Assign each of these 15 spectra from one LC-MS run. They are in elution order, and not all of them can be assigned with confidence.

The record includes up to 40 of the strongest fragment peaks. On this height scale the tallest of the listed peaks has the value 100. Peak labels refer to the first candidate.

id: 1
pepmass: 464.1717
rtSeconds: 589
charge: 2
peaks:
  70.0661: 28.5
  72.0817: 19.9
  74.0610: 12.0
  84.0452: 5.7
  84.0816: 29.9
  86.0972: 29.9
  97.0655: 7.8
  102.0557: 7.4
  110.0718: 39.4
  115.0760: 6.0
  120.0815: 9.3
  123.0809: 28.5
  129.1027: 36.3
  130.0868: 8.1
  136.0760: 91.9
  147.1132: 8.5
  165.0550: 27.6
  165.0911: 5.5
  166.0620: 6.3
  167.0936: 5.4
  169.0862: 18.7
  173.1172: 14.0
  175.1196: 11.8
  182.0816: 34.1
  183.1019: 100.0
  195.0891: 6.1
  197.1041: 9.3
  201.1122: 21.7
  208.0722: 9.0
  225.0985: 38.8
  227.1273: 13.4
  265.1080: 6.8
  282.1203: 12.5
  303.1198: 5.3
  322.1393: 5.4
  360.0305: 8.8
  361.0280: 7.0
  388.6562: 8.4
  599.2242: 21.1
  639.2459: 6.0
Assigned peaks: 182.0816 [y(1)], 225.0985 [b(2)], 282.1203 [b(3)], 599.2242 [b(6)], 322.1393 [y(3)-CH4SO], 639.2459 [y(6)-CH4SO], 197.1041 [a(2)], 84.0452 [Imm-E-H2O], 102.0557 [Imm-E], 110.0718 [Imm-H], 136.0760 [Imm-Y]
Shortlist:
1. SHGMEGM[+15.9949]Y 95%

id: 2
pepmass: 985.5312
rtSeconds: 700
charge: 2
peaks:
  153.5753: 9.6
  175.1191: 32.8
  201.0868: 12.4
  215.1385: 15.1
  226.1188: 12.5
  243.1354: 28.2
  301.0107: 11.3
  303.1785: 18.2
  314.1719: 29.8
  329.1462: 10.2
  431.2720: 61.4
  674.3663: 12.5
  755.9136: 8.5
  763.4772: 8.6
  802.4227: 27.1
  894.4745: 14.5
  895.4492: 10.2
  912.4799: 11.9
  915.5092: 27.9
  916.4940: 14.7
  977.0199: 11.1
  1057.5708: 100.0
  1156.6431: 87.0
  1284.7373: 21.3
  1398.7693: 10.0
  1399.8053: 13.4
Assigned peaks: 175.1191 [y(1)], 303.1785 [y(2)], 431.2720 [y(3)], 674.3663 [y(5)], 802.4227 [y(6)], 915.5092 [y(7)], 1057.5708 [y(9)], 1156.6431 [y(10)], 1284.7373 [y(11)], 1398.7693 [y(12)], 243.1354 [b(2)], 314.1719 [b(3)], 912.4799 [b(8)], 894.4745 [b(8)-H2O], 895.4492 [b(8)-NH3], 215.1385 [a(2)], 201.0868 [int EA], 329.1462 [int AEQ]
Shortlist:
1. LEAEQNKVAALQQDKQR picked at isotope +1 99%

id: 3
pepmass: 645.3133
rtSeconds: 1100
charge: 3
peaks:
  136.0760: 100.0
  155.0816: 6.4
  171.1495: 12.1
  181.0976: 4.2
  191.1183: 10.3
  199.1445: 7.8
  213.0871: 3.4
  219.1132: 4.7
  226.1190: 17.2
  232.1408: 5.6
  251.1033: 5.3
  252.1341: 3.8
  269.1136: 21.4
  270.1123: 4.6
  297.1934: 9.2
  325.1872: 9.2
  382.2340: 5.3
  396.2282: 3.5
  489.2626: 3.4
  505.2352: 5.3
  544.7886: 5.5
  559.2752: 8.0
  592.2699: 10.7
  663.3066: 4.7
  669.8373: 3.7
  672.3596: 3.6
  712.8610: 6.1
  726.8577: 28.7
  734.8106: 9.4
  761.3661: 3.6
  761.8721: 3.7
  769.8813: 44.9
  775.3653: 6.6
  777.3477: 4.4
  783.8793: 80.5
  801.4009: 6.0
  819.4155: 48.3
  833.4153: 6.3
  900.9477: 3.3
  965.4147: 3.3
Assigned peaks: 269.1136 [y(2)], 199.1445 [b(2)], 544.7886 [b(9)^2], 669.8373 [b(11)^2], 726.8577 [b(12)^2], 783.8793 [b(13)^2], 833.4153 [b(14)^2], 251.1033 [y(2)-H2O], 775.3653 [b(13)-NH3^2], 171.1495 [a(2)], 155.0816 [int PG], 136.0760 [Imm-Y]
Shortlist:
1. VVMYRRPGEYSNNVYS 90%

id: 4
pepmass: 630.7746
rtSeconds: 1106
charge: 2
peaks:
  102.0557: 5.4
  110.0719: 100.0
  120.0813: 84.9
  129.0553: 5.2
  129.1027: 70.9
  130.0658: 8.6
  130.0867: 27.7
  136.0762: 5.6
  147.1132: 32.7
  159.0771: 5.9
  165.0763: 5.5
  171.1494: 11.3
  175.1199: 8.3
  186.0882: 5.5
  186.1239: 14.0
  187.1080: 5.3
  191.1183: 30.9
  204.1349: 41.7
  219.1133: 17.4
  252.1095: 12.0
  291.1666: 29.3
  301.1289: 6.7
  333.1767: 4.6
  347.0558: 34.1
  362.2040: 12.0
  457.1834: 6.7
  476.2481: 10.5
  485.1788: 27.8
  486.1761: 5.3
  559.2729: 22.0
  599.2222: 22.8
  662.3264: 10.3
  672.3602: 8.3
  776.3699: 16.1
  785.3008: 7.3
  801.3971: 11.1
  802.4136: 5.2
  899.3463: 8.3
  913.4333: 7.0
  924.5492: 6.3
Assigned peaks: 147.1132 [y(1)], 204.1349 [y(2)], 291.1666 [y(3)], 362.2040 [y(4)], 476.2481 [y(5)], 662.3264 [y(6)], 776.3699 [y(7)], 913.4333 [y(8)], 485.1788 [b(4)], 599.2222 [b(5)], 785.3008 [b(6)], 899.3463 [b(7)], 129.1027 [y(1)-H2O], 130.0867 [y(1)-NH3], 186.1239 [y(2)-H2O], 187.1080 [y(2)-NH3], 457.1834 [a(4)], 159.0771 [int AS], 186.0882 [int NA], 252.1095 [int HN], 301.1289 [int NW], 110.0719 [Imm-H], 120.0813 [Imm-F]
Shortlist:
1. [+27.9949]-DGFHNWNASGK 90%

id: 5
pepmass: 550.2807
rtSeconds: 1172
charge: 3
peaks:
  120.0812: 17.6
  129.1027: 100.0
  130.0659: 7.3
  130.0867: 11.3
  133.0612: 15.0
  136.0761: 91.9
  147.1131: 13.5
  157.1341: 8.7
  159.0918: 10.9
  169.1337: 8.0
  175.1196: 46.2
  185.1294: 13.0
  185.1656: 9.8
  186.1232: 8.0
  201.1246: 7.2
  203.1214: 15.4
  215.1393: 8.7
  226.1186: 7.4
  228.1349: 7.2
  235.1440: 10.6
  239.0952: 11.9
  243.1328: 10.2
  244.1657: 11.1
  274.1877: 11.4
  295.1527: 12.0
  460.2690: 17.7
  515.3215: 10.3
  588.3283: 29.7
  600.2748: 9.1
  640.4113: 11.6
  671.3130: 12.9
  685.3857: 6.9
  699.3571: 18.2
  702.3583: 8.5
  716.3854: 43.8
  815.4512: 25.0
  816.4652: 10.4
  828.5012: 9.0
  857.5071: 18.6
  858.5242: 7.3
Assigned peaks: 175.1196 [y(1)], 274.1877 [y(2)], 460.2690 [y(3)], 588.3283 [y(4)], 716.3854 [y(5)], 815.4512 [y(6)], 600.2748 [b(6)], 671.3130 [b(7)], 699.3571 [y(5)-NH3], 228.1349 [int VQ], 136.0761 [Imm-Y], 159.0918 [Imm-W]
Shortlist:
1. GNKANDAYVQQWVR 99%

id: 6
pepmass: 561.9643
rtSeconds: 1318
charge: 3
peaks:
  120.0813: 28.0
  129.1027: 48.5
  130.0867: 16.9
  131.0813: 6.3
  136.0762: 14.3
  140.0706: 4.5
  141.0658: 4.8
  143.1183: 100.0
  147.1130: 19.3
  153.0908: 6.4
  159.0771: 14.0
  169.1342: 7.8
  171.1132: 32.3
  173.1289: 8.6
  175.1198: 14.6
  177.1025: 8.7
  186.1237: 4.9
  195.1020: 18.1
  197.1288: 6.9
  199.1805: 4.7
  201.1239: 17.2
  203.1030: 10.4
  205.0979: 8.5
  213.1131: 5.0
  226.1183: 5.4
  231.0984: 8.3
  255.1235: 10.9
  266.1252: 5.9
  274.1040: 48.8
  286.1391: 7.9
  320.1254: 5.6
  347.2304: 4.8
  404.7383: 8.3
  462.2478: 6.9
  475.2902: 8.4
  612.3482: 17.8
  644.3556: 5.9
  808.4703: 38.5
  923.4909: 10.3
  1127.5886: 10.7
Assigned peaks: 147.1130 [y(1)], 347.2304 [y(3)], 475.2902 [y(4)], 612.3482 [y(5)], 808.4703 [y(7)], 404.7383 [y(7)^2], 923.4909 [y(8)], 462.2478 [y(8)^2], 1127.5886 [y(10)], 171.1132 [b(2)], 129.1027 [y(1)-H2O], 130.0867 [y(1)-NH3], 143.1183 [a(2)], 131.0813 [int TG-CO], 141.0658 [int TG-H2O], 159.0771 [int TG], 169.1342 [int PV-CO], 173.1289 [int VT-CO], 177.1025 [int GF-CO], 197.1288 [int PV], 201.1239 [int VT], 205.0979 [int GF], 266.1252 [int HQ], 274.1040 [int TGD], 286.1391 [int GDL], 320.1254 [int GFD], 120.0813 [Imm-F]
Shortlist:
1. AVTGDLGFDPVHQTVK 99%

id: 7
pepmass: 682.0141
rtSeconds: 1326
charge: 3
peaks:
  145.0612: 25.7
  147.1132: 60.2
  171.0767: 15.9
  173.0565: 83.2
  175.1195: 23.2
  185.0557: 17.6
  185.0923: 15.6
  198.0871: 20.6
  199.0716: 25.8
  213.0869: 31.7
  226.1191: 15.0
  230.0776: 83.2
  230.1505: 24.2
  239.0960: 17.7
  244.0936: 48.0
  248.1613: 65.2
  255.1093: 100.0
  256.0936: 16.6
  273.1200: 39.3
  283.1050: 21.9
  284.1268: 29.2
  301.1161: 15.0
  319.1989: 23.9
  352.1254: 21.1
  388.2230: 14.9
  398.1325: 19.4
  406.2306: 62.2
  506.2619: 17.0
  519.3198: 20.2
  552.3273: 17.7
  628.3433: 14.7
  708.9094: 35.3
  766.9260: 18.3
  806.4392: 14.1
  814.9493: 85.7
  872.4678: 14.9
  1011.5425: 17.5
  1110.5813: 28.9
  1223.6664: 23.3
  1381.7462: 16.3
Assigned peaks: 147.1132 [y(1)], 248.1613 [y(2)], 319.1989 [y(3)], 406.2306 [y(4)], 519.3198 [y(5)], 552.3273 [y(10)^2], 708.9094 [y(13)^2], 814.9493 [y(15)^2], 872.4678 [y(16)^2], 173.0565 [b(2)], 230.0776 [b(3)], 301.1161 [b(4)], 230.1505 [y(2)-H2O], 388.2230 [y(4)-H2O], 806.4392 [y(15)-NH3^2], 283.1050 [b(4)-H2O], 398.1325 [b(5)-H2O], 145.0612 [a(2)], 273.1200 [a(4)], 185.0923 [int DP-CO], 213.0869 [int DP], 244.0936 [int DGA], 284.1268 [int ADP]
Shortlist:
1. GDGADPDAIETREVVISATK 99%

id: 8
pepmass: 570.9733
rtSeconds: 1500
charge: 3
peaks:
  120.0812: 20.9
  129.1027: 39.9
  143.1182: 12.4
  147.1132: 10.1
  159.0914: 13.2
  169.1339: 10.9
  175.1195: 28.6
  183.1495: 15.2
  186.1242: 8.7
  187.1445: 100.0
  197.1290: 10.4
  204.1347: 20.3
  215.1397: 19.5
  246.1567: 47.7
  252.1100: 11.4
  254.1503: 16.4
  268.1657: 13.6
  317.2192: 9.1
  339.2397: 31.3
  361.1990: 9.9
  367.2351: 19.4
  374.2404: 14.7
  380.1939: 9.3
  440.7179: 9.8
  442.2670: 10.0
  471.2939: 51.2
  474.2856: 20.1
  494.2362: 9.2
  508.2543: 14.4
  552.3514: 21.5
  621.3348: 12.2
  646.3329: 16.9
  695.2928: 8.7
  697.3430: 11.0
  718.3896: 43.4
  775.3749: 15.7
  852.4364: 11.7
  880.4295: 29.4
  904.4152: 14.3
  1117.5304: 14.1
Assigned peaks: none made
Shortlist: no confident match

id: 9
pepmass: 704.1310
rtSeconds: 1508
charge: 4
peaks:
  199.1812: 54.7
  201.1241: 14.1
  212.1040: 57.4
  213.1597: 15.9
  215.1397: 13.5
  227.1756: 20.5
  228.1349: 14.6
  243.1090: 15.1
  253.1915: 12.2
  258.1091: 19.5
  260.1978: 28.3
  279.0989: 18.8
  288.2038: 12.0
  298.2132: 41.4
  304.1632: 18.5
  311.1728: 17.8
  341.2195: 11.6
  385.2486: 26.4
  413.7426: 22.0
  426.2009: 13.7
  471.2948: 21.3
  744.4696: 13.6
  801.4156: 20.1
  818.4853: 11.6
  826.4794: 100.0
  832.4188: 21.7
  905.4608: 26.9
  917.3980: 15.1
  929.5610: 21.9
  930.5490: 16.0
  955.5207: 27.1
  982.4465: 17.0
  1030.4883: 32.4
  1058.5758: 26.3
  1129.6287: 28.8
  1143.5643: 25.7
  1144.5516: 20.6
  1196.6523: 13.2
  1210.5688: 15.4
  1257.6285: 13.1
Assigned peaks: 260.1978 [y(2)], 1058.5758 [y(9)], 1129.6287 [y(10)], 1257.6285 [y(23)^2], 298.2132 [b(3)]
Shortlist:
1. ALILTSEGERDAAINQAEGEKQQVIK picked at isotope +2 60%

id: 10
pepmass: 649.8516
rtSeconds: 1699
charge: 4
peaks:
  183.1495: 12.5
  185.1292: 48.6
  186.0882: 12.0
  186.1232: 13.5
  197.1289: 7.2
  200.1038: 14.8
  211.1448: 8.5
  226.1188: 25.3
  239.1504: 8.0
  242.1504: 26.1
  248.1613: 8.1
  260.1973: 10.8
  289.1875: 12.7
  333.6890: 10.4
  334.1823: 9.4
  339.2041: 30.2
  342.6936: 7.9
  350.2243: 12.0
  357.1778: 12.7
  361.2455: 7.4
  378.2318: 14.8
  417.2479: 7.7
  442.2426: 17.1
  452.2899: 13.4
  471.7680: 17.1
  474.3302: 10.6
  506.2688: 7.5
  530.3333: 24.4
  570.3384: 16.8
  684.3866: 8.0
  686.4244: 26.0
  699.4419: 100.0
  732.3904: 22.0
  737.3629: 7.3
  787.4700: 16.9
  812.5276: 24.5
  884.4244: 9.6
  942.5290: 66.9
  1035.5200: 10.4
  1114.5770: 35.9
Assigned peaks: 289.1875 [y(3)], 417.2479 [y(4)], 530.3333 [y(5)], 686.4244 [y(7)], 787.4700 [y(8)], 185.1292 [b(2)]
Shortlist:
1. ALAQFSGGDHALVIAGDGQTGVLQAAK picked at isotope +1 60%

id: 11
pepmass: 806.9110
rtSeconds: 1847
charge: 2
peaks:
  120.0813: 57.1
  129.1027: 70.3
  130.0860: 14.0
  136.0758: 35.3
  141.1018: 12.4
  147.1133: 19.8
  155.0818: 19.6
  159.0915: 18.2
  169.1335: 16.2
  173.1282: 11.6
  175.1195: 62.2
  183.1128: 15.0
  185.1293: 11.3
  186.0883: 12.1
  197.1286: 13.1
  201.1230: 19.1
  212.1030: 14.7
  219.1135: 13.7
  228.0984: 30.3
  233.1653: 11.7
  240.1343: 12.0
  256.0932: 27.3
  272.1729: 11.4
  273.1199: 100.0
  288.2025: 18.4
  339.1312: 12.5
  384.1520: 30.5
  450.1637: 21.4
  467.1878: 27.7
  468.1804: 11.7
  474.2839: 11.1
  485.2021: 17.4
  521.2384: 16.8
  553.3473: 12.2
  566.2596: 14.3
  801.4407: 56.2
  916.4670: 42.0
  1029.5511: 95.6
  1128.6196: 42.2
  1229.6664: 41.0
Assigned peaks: 175.1195 [y(1)], 288.2025 [y(2)], 474.2839 [y(3)], 801.4407 [y(7)], 916.4670 [y(8)], 1029.5511 [y(9)], 1128.6196 [y(10)], 1229.6664 [y(11)], 256.0932 [b(3)], 384.1520 [b(4)], 485.2021 [b(5)], 467.1878 [b(5)-H2O], 566.2596 [b(6)-H2O], 228.0984 [a(3)], 173.1282 [int TV-CO], 183.1128 [int TV-H2O], 186.0883 [int AN], 201.1230 [int TV], 159.0915 [Imm-W]
Shortlist:
1. SD[-18.0106]AQTVLDANAAWLR 70%
2. S[-18.0106]DAQTVLDANAAWLR 20%
The fragments leave the site open.

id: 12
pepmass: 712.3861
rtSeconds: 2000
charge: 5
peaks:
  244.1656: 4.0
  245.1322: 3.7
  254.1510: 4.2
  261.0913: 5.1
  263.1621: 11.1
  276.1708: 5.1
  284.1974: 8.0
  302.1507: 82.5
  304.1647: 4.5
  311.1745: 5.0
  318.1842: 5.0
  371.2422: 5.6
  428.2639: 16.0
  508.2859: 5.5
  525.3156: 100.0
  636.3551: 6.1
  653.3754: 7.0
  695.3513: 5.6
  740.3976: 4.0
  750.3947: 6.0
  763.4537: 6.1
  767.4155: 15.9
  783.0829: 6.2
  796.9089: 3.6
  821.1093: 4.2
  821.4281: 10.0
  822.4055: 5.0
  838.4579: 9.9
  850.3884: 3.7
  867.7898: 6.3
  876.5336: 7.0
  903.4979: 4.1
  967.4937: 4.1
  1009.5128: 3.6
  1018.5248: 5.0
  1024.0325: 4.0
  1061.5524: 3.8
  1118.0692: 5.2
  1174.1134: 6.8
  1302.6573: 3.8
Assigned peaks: 371.2422 [y(3)], 428.2639 [y(4)], 525.3156 [y(5)], 263.1621 [y(5)^2], 653.3754 [y(6)], 767.4155 [y(7)], 838.4579 [y(8)], 284.1974 [b(3)], 1174.1134 [b(21)^2], 783.0829 [b(21)^3], 508.2859 [y(5)-NH3], 636.3551 [y(6)-NH3], 750.3947 [y(7)-NH3], 821.4281 [y(8)-NH3], 245.1322 [int LM], 254.1510 [int GPV], 261.0913 [int ME]
Shortlist:
1. LGLMEVLGVKNEAERQHELAELGTVANQPGPVR picked at isotope +3 90%

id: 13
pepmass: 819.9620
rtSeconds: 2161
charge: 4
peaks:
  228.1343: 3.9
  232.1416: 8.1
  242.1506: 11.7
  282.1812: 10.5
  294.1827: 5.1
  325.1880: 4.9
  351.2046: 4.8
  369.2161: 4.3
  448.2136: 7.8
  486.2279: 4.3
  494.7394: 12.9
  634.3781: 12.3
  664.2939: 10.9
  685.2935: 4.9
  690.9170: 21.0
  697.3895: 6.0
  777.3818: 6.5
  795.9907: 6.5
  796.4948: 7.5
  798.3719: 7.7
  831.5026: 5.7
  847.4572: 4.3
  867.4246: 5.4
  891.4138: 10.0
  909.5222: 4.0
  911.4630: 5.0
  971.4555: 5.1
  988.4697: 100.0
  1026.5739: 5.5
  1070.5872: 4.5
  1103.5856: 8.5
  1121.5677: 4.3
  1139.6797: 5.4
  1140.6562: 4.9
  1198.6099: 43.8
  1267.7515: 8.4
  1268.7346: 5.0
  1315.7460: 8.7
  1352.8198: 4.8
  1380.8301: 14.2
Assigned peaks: 232.1416 [y(2)], 448.2136 [y(4)], 664.2939 [y(6)], 777.3818 [y(7)], 891.4138 [y(8)], 988.4697 [y(9)], 494.7394 [y(9)^2], 1198.6099 [y(11)], 1139.6797 [b(10)], 1267.7515 [b(11)], 634.3781 [b(11)^2], 1380.8301 [b(12)], 690.9170 [b(12)^2], 795.9907 [b(14)^2], 831.5026 [b(15)^2], 971.4555 [y(9)-NH3], 486.2279 [y(9)-NH3^2], 909.5222 [b(17)-H2O^2], 228.1343 [int NL], 242.1506 [int LQ], 282.1812 [int PLA], 325.1880 [int IPN], 369.2161 [int PLAS], 796.4948 [b(14)^2 isotope]
Shortlist:
1. LKDGTRIEILQLPLASSLQPIPNLSESEGR picked at isotope +2 90%

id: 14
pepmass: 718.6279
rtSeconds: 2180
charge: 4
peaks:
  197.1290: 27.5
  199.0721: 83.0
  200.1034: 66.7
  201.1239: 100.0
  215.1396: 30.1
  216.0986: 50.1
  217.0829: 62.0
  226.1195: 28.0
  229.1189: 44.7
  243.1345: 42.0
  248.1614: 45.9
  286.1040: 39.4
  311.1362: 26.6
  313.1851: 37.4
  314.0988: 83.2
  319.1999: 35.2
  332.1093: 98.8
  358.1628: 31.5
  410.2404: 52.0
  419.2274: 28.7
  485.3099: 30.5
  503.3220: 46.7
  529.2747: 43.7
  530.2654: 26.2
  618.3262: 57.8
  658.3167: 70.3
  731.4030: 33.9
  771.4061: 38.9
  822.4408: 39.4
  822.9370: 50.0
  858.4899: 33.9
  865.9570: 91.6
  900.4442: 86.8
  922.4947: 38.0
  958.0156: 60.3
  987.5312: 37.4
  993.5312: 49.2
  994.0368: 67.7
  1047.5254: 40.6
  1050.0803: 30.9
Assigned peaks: 248.1614 [y(2)], 319.1999 [y(3)], 503.3220 [y(5)], 822.4408 [y(17)^2], 865.9570 [y(18)^2], 922.4947 [y(19)^2], 958.0156 [y(20)^2], 993.5312 [y(21)^2], 1050.0803 [y(22)^2], 217.0829 [b(2)], 332.1093 [b(3)], 485.3099 [y(5)-H2O], 199.0721 [b(2)-H2O], 314.0988 [b(3)-H2O], 1047.5254 [b(21)-H2O^2], 200.1034 [int AQ], 201.1239 [int LS], 215.1396 [int LE-CO], 216.0986 [int SGA], 229.1189 [int DL], 243.1345 [int LE], 313.1851 [int AQL], 358.1628 [int DLE], 822.9370 [y(17)^2 isotope], 994.0368 [y(21)^2 isotope]
Shortlist:
1. N[+0.9840]TDLEAQLAALSGAAGDKDRLAADLAATK 70%
2. NTDLEAQLAALSGAAGDKDRLAADLAATK picked at isotope +1 5%
A deamidated peptide is hard to tell from a heavier isotope of the unmodified one.

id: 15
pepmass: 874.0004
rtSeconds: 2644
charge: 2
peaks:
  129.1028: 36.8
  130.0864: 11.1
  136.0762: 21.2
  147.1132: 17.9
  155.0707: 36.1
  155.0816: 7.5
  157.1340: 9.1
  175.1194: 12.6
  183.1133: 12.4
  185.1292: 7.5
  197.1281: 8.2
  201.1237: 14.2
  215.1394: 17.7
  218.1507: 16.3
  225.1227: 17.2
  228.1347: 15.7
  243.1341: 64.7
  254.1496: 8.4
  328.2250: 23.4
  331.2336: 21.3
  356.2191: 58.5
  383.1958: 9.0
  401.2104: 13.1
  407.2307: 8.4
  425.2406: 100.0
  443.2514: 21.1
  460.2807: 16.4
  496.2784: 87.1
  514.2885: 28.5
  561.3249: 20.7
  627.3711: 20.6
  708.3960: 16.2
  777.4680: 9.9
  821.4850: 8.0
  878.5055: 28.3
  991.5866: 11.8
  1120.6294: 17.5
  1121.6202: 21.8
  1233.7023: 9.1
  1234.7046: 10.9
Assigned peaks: 147.1132 [y(1)], 218.1507 [y(2)], 331.2336 [y(3)], 460.2807 [y(4)], 561.3249 [y(5)], 708.3960 [y(6)], 821.4850 [y(7)], 878.5055 [y(8)], 991.5866 [y(9)], 1120.6294 [y(10)], 1233.7023 [y(11)], 243.1341 [b(2)], 356.2191 [b(3)], 443.2514 [b(4)], 514.2885 [b(5)], 627.3711 [b(6)], 129.1028 [y(1)-H2O], 130.0864 [y(1)-NH3], 201.1237 [y(2)-NH3], 225.1227 [b(2)-H2O], 425.2406 [b(4)-H2O], 496.2784 [b(5)-H2O], 215.1394 [a(2)], 328.2250 [a(3)], 157.1340 [int AI-CO], 185.1292 [int AI], 1234.7046 [y(11) isotope]
Shortlist:
1. [+27.9949]-TLLSAIELGLFTELAK 90%

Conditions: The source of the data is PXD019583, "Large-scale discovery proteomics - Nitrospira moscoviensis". Biological source: Nitrospira moscoviensis. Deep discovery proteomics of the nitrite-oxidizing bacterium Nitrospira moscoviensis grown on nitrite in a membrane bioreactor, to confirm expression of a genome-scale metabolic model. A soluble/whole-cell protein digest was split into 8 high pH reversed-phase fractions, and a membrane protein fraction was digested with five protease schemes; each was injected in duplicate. The proteins were cleaved with trypsin. Acquisition instrument: Q Exactive.